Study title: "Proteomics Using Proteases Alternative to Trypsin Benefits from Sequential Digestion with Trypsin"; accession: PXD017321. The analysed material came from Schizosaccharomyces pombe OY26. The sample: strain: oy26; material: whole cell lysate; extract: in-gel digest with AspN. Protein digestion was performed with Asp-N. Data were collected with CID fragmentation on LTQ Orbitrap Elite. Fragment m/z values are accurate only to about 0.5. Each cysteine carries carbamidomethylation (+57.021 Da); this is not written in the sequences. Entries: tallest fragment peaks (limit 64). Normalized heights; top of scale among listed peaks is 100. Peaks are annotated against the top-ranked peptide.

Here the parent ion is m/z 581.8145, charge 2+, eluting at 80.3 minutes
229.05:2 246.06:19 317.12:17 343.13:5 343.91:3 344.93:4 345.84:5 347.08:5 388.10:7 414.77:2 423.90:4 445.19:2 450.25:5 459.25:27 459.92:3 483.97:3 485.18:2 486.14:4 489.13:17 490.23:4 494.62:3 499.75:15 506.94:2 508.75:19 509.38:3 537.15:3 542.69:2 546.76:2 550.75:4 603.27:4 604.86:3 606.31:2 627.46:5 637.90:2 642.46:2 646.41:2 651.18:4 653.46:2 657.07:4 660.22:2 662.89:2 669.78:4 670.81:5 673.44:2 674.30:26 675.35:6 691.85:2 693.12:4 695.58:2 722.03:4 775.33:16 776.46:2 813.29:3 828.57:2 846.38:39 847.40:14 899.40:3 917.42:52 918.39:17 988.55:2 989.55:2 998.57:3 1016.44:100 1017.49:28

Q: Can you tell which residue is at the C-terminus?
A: Q (glutamine).

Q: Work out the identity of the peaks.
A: 246.06 (y2 +VQ); 317.12 (y3 +A); 489.13 (y5 +TA); 603.27 (b5); 674.30 (b6 +A); 775.33 (b7 +T); 846.38 (b8 +A); 917.42 (b9 +A); 459.25 (b9(2+)); 1016.44 (b10 +V); 508.75 (b10(2+)); 229.05 (y2-NH3); 899.40 (b9-H2O); 998.57 (b10-H2O); 499.75 (b10-H2O(2+)); 675.35 (b6 iso1); 776.46 (b7 iso1); 847.40 (b8 iso1); 918.39 (b9 iso1); 1017.49 (b10 iso1)

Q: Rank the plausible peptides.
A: DAFRLATAAVQ
Assignment confidence: 99%

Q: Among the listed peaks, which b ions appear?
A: b5, b6, b7, b8, b9 and b10.

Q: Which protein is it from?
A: Probable 5-methyltetrahydropteroyltriglutamate--homocysteine methyltransferase (met26, Q9UT19), residues 634 to 644.